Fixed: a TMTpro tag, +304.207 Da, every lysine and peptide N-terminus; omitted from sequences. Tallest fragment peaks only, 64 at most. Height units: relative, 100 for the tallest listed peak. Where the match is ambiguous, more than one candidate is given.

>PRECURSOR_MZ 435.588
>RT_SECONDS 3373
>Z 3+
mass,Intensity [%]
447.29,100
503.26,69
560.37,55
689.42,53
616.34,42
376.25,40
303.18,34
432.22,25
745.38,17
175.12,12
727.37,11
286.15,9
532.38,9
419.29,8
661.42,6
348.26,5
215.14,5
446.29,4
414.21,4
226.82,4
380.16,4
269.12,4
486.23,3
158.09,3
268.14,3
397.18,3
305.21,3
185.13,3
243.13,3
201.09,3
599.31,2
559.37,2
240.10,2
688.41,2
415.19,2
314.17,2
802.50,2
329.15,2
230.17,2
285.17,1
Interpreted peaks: 175.12: y1 +R; 303.18: y2 +Q; 432.22: y3 +E; 503.26: y4 +A; 616.34: y5 +L; 745.38: y6 +E; 376.25: b1 +A; 447.29: b2 +A; 560.37: b3 +L; 689.42: b4 +E; 802.50: b5 +L; 158.09: y1-NH3; 285.17: y2-H2O; 286.15: y2-NH3; 414.21: y3-H2O; 415.19: y3-NH3; 486.23: y4-NH3; 599.31: y5-NH3; 727.37: y6-H2O; 348.26: a1; 419.29: a2; 532.38: a3; 661.42: a4; 185.13: internal AL; 201.09: internal AE; 215.14: internal LE-CO; 243.13: internal LE; 314.17: internal ALE; 329.15: internal AEQ; 305.21: whole tag
Candidate sequences:
  AALELAEQR [99%]
Formula: C50[13C]7H98N14[15N]2O18
Measured neutral mass: 1303.742 Da
Residues whose order the peaks leave open: none

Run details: The peptides result from digestion with trypsin. Mass spectrometer: Orbitrap Fusion Lumos.